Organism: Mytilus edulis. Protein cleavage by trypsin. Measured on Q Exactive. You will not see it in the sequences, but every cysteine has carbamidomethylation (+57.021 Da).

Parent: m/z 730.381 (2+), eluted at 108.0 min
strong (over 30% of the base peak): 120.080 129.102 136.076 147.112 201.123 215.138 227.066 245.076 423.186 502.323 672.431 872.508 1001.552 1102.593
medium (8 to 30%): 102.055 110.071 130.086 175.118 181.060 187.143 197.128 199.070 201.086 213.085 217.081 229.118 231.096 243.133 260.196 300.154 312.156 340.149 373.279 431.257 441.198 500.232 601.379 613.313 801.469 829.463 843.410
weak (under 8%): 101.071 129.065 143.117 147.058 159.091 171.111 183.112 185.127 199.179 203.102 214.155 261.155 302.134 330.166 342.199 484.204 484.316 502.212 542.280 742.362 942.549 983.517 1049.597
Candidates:
1) EDITEAEAVELLK | very high, 99%
Elemental formula: C63H106N14O25
Calculated monoisotopic mass: 1458.7454 Da
Share of listed intensity explained: 69%
Bond coverage: 10 of 12
Organism: Mytilus edulis
Measured neutral mass: 1458.747 Da
Peaks accounted for: 102.055 = a1, 129.102 = y1-H2O, 130.086 = y1-NH3, 143.117 = AV-CO internal, 147.112 = y1, 171.111 = AV internal, 187.143 = IT-CO internal, 197.128 = IT-H2O internal, 201.086 = EA internal, 201.123 = DI-CO internal, 203.102 = TE-CO internal, 213.085 = TE-H2O internal, 215.138 = IT internal, 217.081 = a2, 227.066 = b2-H2O, 229.118 = DI internal, 231.096 = TE internal, 243.133 = EL internal, 245.076 = b2, 260.196 = y2, 300.154 = EAV internal, 302.134 = TEA internal, 330.166 = a3, 340.149 = b3-H2O, 342.199 = VEL internal, 373.279 = y3, 441.198 = b4-H2O, 484.316 = y4-H2O, 502.323 = y4, 672.431 = y6, 801.469 = y7, 872.508 = y8, 1001.552 = y9, 1102.593 = y10